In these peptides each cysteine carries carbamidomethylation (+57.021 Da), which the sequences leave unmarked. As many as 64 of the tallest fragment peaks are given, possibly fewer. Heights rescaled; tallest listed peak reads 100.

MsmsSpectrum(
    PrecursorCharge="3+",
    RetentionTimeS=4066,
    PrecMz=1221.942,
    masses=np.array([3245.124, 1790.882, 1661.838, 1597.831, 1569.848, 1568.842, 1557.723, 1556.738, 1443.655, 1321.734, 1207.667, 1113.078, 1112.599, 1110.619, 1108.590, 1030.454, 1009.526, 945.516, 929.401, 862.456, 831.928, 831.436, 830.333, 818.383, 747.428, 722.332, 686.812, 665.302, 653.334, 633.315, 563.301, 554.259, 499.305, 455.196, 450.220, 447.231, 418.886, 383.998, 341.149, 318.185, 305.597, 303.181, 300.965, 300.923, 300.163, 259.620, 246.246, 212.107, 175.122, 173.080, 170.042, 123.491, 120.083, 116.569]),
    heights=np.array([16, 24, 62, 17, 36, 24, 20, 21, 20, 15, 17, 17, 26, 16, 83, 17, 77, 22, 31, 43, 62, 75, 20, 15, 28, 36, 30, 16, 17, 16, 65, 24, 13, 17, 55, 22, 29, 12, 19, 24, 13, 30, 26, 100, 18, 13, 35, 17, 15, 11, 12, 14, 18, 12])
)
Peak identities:
175.122 → y1 +R
303.181 → y2 +Q
450.220 → y3 +M[Oxidation]
563.301 → y4 +I
747.428 → y6 +AI
862.456 → y7 +D
1009.526 → y8 +F
1108.590 → y9 +V
1207.667 → y10 +V
1321.734 → y11 +N
1661.838 → y14 +PNE
831.436 → y14++
1790.882 → y15 +E
830.333 → b8
929.401 → b9 +V
1030.454 → b10 +T
1443.655 → b14
1556.738 → b15 +I
499.305 → y4-CH4SO
212.107 → internal PN
318.185 → internal IFG
341.149 → internal EPN
447.231 → internal DAIF
455.196 → internal PNEN
554.259 → internal PNENV
653.334 → internal PNENVV
120.083 → imm F
Suggested sequence: QDGTQNGEVTLNDAIFGIEPNENVVFDAIIM[Oxidation]QR
Reliability: 99%
Other contenders: -
Chemical formula: C157H247N43O56S
Share of listed intensity explained: 57%
Order not fixed by the main ion series: Q1-E8, L11-A14, F16-I18, P20-E22, A28-I29

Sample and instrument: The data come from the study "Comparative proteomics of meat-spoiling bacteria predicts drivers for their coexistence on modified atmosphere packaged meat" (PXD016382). Experimental condition: material: bacterial cells; medium: meat simulation medium; time: exponential growth phase. The peptides result from digestion with trypsin. Data were collected with HCD fragmentation on Q Exactive HF-X.